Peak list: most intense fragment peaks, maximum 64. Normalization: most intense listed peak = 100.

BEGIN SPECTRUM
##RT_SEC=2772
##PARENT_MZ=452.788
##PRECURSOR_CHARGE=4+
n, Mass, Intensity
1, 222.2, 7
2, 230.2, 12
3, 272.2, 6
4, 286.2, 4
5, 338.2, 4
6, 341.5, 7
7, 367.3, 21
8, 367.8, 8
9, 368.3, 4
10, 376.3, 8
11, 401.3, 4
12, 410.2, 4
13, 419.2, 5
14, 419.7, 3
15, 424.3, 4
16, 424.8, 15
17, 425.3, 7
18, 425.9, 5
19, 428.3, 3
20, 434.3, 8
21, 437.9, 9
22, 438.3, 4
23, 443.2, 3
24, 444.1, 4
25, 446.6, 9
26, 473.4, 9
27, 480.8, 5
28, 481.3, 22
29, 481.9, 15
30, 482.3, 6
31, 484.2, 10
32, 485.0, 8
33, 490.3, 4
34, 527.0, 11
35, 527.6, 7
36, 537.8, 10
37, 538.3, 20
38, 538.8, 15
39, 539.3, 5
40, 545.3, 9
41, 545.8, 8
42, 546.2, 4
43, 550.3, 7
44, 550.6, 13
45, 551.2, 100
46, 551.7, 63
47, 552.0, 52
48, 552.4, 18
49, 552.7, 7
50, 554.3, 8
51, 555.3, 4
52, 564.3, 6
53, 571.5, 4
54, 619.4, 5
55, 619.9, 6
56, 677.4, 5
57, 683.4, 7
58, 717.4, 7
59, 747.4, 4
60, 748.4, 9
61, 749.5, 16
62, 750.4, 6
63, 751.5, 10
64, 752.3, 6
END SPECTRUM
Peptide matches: {"[TMT6plex]-GRQYLLDK[TMT6plex]K[TMT6plex]": "99%"}
Theoretical neutral mass: 1807.1288 Da; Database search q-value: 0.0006; Order not shown by the fragments: G1-R2, L5-K8
Interpreted peaks:
376.3 y1+
443.2 b2+
537.8 y5++
571.5 b3+

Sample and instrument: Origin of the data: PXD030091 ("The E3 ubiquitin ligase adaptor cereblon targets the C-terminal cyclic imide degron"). Species in the dataset: Homo sapiens and Bos taurus. The sample: material: eye lens; extract: tryptic peptides, high-pH reversed-phase fraction; fraction: 4. Proteins were digested with trypsin. Data were collected with CID fragmentation on Orbitrap Fusion Lumos. MS2 resolution: low (0.5 m/z tolerance).